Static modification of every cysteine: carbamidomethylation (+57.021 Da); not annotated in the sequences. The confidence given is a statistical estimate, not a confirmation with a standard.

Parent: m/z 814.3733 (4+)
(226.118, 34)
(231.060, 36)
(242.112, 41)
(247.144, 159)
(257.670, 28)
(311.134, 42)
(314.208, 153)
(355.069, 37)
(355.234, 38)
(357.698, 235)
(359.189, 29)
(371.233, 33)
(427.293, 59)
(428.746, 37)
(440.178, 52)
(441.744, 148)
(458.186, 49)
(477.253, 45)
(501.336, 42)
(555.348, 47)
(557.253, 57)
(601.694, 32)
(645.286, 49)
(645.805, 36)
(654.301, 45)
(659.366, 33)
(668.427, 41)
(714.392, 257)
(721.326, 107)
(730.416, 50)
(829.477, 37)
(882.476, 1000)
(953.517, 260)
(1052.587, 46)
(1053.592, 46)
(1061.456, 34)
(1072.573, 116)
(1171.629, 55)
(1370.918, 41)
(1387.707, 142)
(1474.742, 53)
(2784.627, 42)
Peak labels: internal PQ at 226.118, internal DD at 231.060, b2 at 247.144, y6++ at 357.698, y8++ at 441.744, b12++ at 654.301, y6 at 714.392, y8 at 882.476, y9 at 953.517, y10 at 1052.587, y10 13C at 1053.592
Proposed peptides: {"VFTEKPATCSGEVDDDCQYVAPAPQVQSR": 0.60}
Precursor neutral mass: 3253.464 Da

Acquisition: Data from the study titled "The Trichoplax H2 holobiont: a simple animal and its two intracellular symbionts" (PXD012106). Species: Trichoplax sp. H2. The sample: material: whole animals. Enzymatic digestion was performed using trypsin. Spectra from Q Exactive, fragmentation method HCD.